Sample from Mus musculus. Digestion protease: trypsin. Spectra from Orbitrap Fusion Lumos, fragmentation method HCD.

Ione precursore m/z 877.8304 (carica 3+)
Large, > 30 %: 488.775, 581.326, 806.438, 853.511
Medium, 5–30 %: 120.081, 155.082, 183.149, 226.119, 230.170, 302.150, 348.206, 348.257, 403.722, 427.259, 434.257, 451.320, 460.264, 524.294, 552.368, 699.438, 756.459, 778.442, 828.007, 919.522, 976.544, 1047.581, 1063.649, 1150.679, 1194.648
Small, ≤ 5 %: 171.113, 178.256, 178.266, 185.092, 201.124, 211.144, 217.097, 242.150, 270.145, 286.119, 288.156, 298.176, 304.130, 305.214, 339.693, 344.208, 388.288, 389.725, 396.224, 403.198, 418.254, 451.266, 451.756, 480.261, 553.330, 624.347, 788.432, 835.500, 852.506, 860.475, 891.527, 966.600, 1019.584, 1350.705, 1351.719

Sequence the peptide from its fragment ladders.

Precursor m/z 877.8304, charge 3+, neutral mass 2630.469 Da.

y series read C-terminus first; origin at water plus a proton (19.018):
y1 451.320: +432.302 = K(+304.21)
y2 552.368: +101.048 = T
y3 699.438: +147.070 = F
y4 756.459: +57.021 = G
y5 853.511: +97.052 = P
y6 966.600: +113.089 = L/I
y7 1063.649: +97.049 = P
y8 1150.679: +87.030 = S
Last y ion to whole peptide (MH+): 1480.80 = a stretch of undetermined residues

For the b series, read from the N-terminus and start from a proton (1.007):
b1 434.257: +433.250 = E with the terminal +304.21
b2 581.326: +147.069 = F
b4 806.438: +225.112 = a gap, perhaps P + Q
b5 919.522: +113.084 = L/I
b6 976.544: +57.022 = G
b7 1047.581: +71.037 = A
b8 1194.648: +147.067 = F

Between the cleavages of b 1194.648 and y 1150.679, by the precursor mass: 287.16 = a gap, perhaps M + R

Reading, N- to C-terminus: (tmtpro)-EF[225.112 Da]LGAF[287.16 Da]SPLPGFTK(tmtpro) (unresolved stretches are given as masses). Read L as L or I.

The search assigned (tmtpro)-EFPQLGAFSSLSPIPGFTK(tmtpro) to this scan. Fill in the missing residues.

PQ accounts for the 225.112 gap (calc. 225.111).
SSL accounts for the 287.16 gap (calc. 287.148).
Calculated mass 2630.461 Da; observed 2630.469 Da.

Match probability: 99%
Peak labels: [(853.511, "y5+"), (581.326, "b2+"), (806.438, "b4+"), (552.368, "y2+"), (427.259, "y5++"), (451.320, "y1+"), (1047.581, "b7+"), (120.081, "F immonium"), (919.522, "b5+"), (434.257, "b1+"), (756.459, "y4+"), (1063.649, "y7+"), (976.544, "b6+"), (155.082, "internal PG"), (699.438, "y3+"), (183.149, "internal PI-CO"), (226.119, "internal PQ"), (1194.648, "b8+"), (302.150, "internal PGF"), (1150.679, "y8+"), (778.442, "a4+"), (305.214, "tag ion"), (1019.584, "a7+"), (242.150, "internal QL"), (966.600, "y6+"), (891.527, "a5+"), (185.092, "internal SP"), (418.254, "y5-H2O++"), (835.500, "y5-H2O+"), (270.145, "internal SSL-H2O"), (288.156, "internal SSL"), (201.124, "internal SL"), (553.330, "a2+"), (1351.719, "b10-H2O+ isotope"), (171.113, "internal LG"), (211.144, "internal PI"), (1350.705, "b10-H2O+"), (788.432, "b4-H2O+"), (298.176, "internal LSP"), (396.224, "internal PQLG"), (403.198, "internal PGFT")]